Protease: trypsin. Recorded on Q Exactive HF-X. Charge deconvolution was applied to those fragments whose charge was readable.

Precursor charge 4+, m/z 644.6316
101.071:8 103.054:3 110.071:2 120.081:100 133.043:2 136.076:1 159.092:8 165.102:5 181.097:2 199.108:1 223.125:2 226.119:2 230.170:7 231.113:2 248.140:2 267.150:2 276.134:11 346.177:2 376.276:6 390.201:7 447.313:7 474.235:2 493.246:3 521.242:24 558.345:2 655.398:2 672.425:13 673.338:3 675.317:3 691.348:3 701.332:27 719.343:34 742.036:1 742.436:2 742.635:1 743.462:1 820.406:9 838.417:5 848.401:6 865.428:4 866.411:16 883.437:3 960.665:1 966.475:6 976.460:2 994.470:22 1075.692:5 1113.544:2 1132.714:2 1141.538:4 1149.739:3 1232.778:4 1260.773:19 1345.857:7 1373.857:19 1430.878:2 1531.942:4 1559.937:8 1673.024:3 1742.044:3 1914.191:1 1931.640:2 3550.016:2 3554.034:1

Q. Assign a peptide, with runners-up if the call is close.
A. [+229.1629]-FLLK[+229.1629]DGQLWLC[+57.0215]APQAK[+229.1629]
Assignment confidence: 99%
Other possibilities: -

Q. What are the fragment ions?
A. 120.081: immonium F | 1260.773: b7 | 1373.857: b8 | 672.425: y4 | 159.092: immonium W | 1559.937: b9 | 101.071: immonium Q | 230.170: cleaved tag | 447.313: y2 | 1345.857: a8 | 376.276: y1 | 1075.692: b5 | 1531.942: a9 | 1232.778: a7 | 1673.024: b10 | 226.119: PQ internal | 558.345: y3-NH3 | 655.398: y4-NH3 | 133.043: immonium C(cam) | 1132.714: b6 | 960.665: b4 | 743.462: y5

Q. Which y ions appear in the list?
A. y1, y2, y4 and y5.

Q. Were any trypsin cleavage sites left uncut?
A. 1, C-terminal to K4.